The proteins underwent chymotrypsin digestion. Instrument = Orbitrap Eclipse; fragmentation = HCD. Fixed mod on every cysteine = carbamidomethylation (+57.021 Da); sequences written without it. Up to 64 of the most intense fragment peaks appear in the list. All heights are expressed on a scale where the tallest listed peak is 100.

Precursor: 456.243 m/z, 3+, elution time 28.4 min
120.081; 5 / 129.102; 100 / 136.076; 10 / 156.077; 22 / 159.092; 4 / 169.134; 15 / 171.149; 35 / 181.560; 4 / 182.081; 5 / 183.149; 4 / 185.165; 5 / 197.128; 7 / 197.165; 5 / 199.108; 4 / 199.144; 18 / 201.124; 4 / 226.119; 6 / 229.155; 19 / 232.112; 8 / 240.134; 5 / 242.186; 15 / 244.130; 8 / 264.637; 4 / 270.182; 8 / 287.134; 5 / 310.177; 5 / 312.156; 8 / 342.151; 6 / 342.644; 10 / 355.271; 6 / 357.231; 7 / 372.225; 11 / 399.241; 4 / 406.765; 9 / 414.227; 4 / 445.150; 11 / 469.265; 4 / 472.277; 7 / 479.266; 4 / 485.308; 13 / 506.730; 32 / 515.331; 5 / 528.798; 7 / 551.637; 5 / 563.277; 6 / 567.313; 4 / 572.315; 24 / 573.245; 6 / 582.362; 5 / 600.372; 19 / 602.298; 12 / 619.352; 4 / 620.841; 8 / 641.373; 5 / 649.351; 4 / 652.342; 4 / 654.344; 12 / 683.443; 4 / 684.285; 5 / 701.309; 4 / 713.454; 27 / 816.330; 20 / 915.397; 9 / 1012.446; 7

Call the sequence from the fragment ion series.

Charge 3+ and m/z 456.243 put the neutral mass of the precursor at 1365.707 Da.

y ladder (C-terminus first), start = water + proton (19.018):
y1 156.077: +137.059 = H
y3 445.150: +289.073 = a gap (could be C(+57.02) + E, in either order)
y4 573.245: +128.095 = K
y5 701.309: +128.064 = Q
y6 816.330: +115.021 = D
y7 915.397: +99.067 = V
y8 1012.446: +97.049 = P
MH+ exceeds the last y ion by 354.27, corresponding to residues not identified by this step

With a proton (1.007) as the starting point, the b ladder from the N-terminus reads:
b2 242.186: +241.179 = a gap (could be K + L/I, in either order)
b3 355.271: +113.085 = L/I

What the steps support is (241.179 Da)LPVDQK(289.073 Da)H; they leave the rest open. Any L could be I.

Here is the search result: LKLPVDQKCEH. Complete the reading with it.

LK accounts for the 241.179 gap (calc. 241.179).
C(cam)E accounts for the 289.073 gap (calc. 289.073).
The whole peptide comes to 1365.707 Da, against 1365.707 measured.

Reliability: 0.99
Fragment matches: y8++ = 506.730, y1 = 156.077, y6 = 816.330, b3-H2O++ = 169.134, b2 = 242.186, y3 = 445.150, y5-NH3++ = 342.644, y7 = 915.397, internal PVD = 312.156, y8 = 1012.446, b3 = 355.271, y5-H2O++ = 342.151, y9++ = 563.277, y4 = 573.245, y5 = 701.309